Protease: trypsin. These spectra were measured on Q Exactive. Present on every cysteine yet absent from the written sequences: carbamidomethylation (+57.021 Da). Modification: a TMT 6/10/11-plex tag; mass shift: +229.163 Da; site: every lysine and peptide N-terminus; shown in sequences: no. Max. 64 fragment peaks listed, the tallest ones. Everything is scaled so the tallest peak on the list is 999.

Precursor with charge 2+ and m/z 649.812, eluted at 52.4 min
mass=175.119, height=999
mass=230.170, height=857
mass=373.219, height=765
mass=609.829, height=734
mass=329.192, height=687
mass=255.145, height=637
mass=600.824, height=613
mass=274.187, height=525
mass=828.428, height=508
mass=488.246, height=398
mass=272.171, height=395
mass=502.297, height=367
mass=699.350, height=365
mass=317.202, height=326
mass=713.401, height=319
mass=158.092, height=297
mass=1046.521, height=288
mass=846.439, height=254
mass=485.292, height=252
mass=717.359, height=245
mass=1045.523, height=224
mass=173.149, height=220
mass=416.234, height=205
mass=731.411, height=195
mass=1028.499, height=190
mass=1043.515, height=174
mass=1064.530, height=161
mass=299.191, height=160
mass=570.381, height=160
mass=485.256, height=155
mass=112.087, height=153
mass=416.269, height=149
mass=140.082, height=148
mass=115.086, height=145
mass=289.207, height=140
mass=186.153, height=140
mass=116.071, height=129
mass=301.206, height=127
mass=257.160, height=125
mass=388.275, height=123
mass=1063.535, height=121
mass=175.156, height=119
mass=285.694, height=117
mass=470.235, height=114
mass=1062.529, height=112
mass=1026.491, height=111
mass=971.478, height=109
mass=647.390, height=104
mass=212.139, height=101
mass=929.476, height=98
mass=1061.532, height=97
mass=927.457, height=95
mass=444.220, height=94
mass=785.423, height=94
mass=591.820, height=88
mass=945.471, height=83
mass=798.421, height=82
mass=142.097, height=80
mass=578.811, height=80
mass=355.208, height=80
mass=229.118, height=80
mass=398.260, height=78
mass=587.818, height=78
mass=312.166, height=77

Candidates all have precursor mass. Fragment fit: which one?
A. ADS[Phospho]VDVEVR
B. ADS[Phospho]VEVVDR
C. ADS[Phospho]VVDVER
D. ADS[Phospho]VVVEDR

Option: A; peptide: ADS[Phospho]VDVEVR. Compare the matched b and y ions: 5 for A, 3 for B, 3 for C and 3 for D.

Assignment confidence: 99%
Fragment ions: 175.12 [y(1)], 274.19 [y(2)], 502.30 [y(4)], 301.21 [b(1)], 416.23 [b(2)], 158.09 [y(1)-NH3], 257.16 [y(2)-NH3], 485.26 [b(3)-H3PO4], 699.35 [b(5)-H3PO4], 798.42 [b(6)-H3PO4], 927.46 [b(7)-H3PO4], 600.82 [parent-H3PO4^2+], 112.09 [Imm-R-NH3], 230.17 [tag ion]